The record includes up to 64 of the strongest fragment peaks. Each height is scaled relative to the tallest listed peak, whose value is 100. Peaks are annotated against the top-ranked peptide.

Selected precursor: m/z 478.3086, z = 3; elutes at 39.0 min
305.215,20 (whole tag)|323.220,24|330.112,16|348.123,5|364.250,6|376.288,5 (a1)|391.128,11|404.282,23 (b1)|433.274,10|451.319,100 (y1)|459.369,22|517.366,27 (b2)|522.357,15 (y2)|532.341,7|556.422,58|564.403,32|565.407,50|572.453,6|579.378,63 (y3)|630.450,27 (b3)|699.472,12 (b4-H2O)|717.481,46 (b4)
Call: [TMTpro]-VLLSHGAK[TMTpro] (confident)
Formula: C53[13C]14H115N13[15N]4O16
Precursor error: -1.3 ppm
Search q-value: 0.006
Protein match: 2-5A-dependent ribonuclease (RNASEL, Q05823)
Protein's organism: Homo sapiens
Neutral mass: 1431.904 Da

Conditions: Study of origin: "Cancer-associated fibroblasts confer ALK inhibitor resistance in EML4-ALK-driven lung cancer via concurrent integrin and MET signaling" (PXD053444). Species of origin: Homo sapiens. Urea lysis, reduction/alkylation, Lys-C digestion, TMTpro 16-plex labelling, pooling, high-pH reversed-phase fractionation into 24 concatenated fractions; nanoLC C18 120-min gradient, Q Exactive HF-X, top-20 DDA. Sample conditions: run type: fraction series; extract: whole proteome (no phospho-enrichment); tmt channels: vehicle (DMSO) or ALK inhibitor (AL1), monoculture or coculture with fibroblasts, 4 replicates each; fraction: 03.